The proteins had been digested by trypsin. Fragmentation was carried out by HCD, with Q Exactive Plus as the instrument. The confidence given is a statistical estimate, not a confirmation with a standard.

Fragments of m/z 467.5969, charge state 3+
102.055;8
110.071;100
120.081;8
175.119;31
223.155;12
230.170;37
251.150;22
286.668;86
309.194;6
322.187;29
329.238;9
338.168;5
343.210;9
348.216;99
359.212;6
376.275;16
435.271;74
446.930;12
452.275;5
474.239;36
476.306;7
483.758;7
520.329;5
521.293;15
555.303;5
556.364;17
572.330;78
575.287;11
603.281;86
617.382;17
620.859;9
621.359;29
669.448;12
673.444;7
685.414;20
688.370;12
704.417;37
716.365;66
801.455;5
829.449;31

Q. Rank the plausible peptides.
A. (tmt)-EDELLHLFR 99%

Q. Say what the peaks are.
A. 110.071 immonium H, 603.281 b3, 286.668 y4++, 572.330 y4, 435.271 y3, 716.365 b4, 230.170 tag ion, 474.239 b2, 829.449 b5, 175.119 y1, 322.187 y2, 251.150 internal-LH, 685.414 y5, 223.155 internal-LH-CO, 688.370 a4, 575.287 a3, 343.210 y5++, 102.055 immonium E, 120.081 immonium F, 483.758 b6++, 359.212 b1, 801.455 a5, 555.303 y4-NH3

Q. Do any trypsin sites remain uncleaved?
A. None.

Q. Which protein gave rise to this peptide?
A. Phenylacetate--CoA ligase (DQK91_10110, A0A6P1ZHX6), residues 382 to 390.

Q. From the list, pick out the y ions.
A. y1, y2, y3, y4 and y5.